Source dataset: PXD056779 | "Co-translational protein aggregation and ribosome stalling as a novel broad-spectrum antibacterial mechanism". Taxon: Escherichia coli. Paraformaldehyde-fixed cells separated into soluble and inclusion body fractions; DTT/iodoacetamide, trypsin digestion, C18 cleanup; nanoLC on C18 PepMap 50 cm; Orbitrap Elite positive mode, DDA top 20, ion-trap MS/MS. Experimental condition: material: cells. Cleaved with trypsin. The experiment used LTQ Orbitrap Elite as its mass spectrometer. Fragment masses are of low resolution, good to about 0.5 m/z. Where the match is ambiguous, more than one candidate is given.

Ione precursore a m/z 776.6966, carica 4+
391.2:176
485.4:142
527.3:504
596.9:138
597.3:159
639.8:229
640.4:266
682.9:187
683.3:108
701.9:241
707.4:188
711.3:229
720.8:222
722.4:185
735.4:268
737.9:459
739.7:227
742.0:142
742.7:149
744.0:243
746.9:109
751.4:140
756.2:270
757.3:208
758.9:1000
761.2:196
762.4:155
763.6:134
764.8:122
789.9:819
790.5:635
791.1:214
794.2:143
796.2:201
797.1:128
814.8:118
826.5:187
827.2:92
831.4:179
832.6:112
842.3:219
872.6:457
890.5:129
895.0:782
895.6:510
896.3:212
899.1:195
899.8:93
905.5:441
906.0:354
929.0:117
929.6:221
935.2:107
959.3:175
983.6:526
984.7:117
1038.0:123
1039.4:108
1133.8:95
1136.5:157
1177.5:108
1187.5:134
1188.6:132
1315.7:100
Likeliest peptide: GVYAVEVLGLGEKPLPGVANIGTRPTVAGIR [high]
Modified residues: none
Calculated mass: 3102.7554 Da
Share of listed intensity explained: 42%
Bonds covered: 10 of 30
Protein's organism: Escherichia coli
Measured neutral mass: 3102.757 Da
Order not shown by the fragments: G1-A4, E6-L8, P14-L15, P16-I21, G22-R31
Assignments:
391.2:176 <b4>
485.4:142 <?>
527.3:504 <y16^3>
596.9:138 <?>
597.3:159 <y18^3>
639.8:229 <?>
640.4:266 <?>
682.9:187 <y20^3>
683.3:108 <?>
701.9:241 <y21^3>
707.4:188 <?>
711.3:229 <?>
720.8:222 <?>
722.4:185 <?>
735.4:268 <?>
737.9:459 <?>
739.7:227 <y22^3>
742.0:142 <?>
742.7:149 <?>
744.0:243 <?>
746.9:109 <?>
751.4:140 <?>
756.2:270 <?>
757.3:208 <?>
758.9:1000 <y23^3>
761.2:196 <?>
762.4:155 <?>
763.6:134 <b15^2>
764.8:122 <?>
789.9:819 <y16^2>
790.5:635 <?>
791.1:214 <?>
794.2:143 <?>
796.2:201 <?>
797.1:128 <?>
814.8:118 <?>
826.5:187 <?>
827.2:92 <?>
831.4:179 <b8>
832.6:112 <?>
842.3:219 <?>
872.6:457 <y26^3>
890.5:129 <?>
895.0:782 <y18^2>
895.6:510 <?>
896.3:212 <?>
899.1:195 <?>
899.8:93 <?>
905.5:441 <y27^3>
906.0:354 <?>
929.0:117 <?>
929.6:221 <?>
935.2:107 <?>
959.3:175 <y19^2>
983.6:526 <y29^3 or b10-18>
984.7:117 <?>
1038.0:123 <?>
1039.4:108 <b21^2>
1133.8:95 <?>
1136.5:157 <?>
1177.5:108 <?>
1187.5:134 <b12 or b24-18^2>
1188.6:132 <?>
1315.7:100 <b13>